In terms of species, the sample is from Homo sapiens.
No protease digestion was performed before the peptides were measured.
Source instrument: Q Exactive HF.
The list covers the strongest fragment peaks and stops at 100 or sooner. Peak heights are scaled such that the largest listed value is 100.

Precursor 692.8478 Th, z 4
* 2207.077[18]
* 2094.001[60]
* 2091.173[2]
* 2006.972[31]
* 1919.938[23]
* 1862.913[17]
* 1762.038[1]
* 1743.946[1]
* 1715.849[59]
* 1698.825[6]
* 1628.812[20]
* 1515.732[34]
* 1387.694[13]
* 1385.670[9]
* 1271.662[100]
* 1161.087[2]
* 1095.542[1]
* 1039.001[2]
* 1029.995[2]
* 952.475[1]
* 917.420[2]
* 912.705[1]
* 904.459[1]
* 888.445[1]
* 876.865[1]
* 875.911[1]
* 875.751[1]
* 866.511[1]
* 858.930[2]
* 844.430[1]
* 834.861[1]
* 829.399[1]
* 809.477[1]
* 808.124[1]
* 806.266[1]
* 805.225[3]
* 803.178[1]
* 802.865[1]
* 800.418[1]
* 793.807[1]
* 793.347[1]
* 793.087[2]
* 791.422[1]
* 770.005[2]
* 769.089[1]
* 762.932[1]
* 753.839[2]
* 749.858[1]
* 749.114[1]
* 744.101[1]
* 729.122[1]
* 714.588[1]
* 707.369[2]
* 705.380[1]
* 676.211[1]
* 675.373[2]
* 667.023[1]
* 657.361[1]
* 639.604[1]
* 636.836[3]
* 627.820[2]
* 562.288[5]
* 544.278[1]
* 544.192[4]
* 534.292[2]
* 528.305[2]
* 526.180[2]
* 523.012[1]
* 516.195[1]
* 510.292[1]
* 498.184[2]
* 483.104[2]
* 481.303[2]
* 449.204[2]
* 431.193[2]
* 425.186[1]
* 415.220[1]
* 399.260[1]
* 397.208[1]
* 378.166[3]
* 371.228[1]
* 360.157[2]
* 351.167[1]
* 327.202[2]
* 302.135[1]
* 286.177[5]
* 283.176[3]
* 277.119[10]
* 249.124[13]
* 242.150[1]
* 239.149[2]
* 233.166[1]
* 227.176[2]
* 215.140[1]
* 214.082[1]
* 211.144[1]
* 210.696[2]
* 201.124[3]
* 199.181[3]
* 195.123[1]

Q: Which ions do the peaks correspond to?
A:
| m/z | ion |
|---|---|
| 1271.66 | y10 |
| 1515.73 | y12 +ED |
| 1628.81 | y13 +L |
| 1715.85 | y14 +S |
| 1862.91 | y15 +F |
| 1919.94 | y16 +G |
| 2006.97 | y17 +S |
| 2094.00 | y18 +S |
| 2207.08 | y19 +L |
| 277.12 | b2 +FE |
| 378.17 | b3 +T |
| 449.20 | b4 +A |
| 562.29 | b5 +L |
| 675.37 | b6 +L |
| 791.42 | y6-NH3 |
| 627.82 | y10-NH3++ |
| 749.86 | y12-NH3++ |
| 1698.83 | y14-NH3 |
| 1039.00 | y18-NH3++ |
| 1095.54 | y19-NH3++ |
| 360.16 | b3-H2O |
| 431.19 | b4-H2O |
| 544.28 | b5-H2O |
| 657.36 | b6-H2O |
| 888.45 | b9-H2O |
| 249.12 | a2 |
| 534.29 | a5 |
| 199.18 | LL-CO internal |
| 201.12 | LS internal |
| 227.18 | LL internal |
| 286.18 | TAL internal |
| 302.14 | ETA internal |
| 399.26 | TALL internal |
| 415.22 | ETAL internal |

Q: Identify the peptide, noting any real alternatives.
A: FETALLSSGFSLEDPQTHSNRIYR (0.99)

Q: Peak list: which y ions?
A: y10, y12, y13, y14, y15, y16, y17, y18 and y19.

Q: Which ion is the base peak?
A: The peak at m/z 1271.662 comes from y10, that is, the last 10 residues (PQTHSNRIYR), charge 1+.